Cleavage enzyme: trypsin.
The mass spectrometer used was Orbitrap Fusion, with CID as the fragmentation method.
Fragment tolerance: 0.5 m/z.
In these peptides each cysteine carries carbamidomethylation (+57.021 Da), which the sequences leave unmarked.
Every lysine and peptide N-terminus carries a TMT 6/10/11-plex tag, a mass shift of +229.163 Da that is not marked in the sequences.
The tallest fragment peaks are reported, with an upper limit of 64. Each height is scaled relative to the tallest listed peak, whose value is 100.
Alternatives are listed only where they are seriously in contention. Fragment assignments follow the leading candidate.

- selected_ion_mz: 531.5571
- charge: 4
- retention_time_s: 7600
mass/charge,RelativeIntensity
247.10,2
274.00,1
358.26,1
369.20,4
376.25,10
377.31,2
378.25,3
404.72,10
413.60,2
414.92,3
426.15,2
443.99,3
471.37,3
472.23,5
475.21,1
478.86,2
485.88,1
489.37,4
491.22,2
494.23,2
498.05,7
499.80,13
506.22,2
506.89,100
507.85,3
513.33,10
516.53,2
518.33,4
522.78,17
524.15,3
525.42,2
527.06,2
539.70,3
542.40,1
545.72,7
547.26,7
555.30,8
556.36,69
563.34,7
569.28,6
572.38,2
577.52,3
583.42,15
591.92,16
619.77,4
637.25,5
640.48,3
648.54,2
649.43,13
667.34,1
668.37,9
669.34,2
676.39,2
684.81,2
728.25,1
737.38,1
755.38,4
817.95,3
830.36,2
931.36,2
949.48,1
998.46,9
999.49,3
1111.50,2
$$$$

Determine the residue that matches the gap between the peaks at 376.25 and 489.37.
Measured gap 113.12 versus residue mass 113.08: a match to leucine or isoleucine (L/I).

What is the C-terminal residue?
Lysine, written K.

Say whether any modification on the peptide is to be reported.
No, there is none to report.

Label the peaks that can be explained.
y1 376.25
y1 isotope 377.31
y5++ 414.92
y2 489.37
b8++ 499.80
y7++ 506.89
b9-H2O++ 547.26
b3 555.30
b9++ 556.36
y8++ 563.34
y9++ 591.92
y10++ 649.43
b4 668.37
b4 isotope 669.34
b5 755.38
b14++ 817.95
b8 998.46
b8 isotope 999.49
b9 1111.50

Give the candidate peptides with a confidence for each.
{"PVEISADGLPSPNQLK": 0.99}

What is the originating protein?
1-phosphatidylinositol 4,5-bisphosphate phosphodiesterase gamma-1 (PLCG1, P19174), residues 441 to 456.

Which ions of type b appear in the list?
b3, b4, b5, b8, b9 and b14.

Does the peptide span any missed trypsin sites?
None present.